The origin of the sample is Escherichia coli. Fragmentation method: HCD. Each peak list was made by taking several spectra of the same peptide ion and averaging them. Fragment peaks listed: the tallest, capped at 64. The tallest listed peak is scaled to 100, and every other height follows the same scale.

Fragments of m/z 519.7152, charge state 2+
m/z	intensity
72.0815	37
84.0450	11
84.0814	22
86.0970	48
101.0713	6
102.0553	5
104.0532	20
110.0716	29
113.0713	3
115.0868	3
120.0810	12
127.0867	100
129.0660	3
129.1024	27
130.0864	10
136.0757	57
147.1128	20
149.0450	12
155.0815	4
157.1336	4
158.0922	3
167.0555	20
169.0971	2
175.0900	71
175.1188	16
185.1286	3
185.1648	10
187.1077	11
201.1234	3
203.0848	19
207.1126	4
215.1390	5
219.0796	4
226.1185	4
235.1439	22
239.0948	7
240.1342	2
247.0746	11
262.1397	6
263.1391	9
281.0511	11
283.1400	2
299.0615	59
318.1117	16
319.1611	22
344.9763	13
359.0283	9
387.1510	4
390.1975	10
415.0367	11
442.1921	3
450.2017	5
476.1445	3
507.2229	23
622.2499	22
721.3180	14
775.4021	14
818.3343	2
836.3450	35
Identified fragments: y1 = 147.11; y2 = 262.14; y3 = 319.16; y4 = 450.20; y5 = 507.22; y6 = 622.25; y7 = 721.32; y8 = 836.35; b2 = 203.08; b3 = 318.11; y1-H2O = 129.10; y1-NH3 = 130.09; y8-H2O = 818.33; a2 = 175.09; internal DVDG = 387.15; Imm-V = 72.08; Imm-K-NH3 = 84.08; Imm-M = 104.05
Potential peptides:
#1 AMDVDGMGDK: confident
Bond coverage: 8 of 9; Protein match: DNA ligase (ligA, P15042); Location: 448-457; Species: Escherichia coli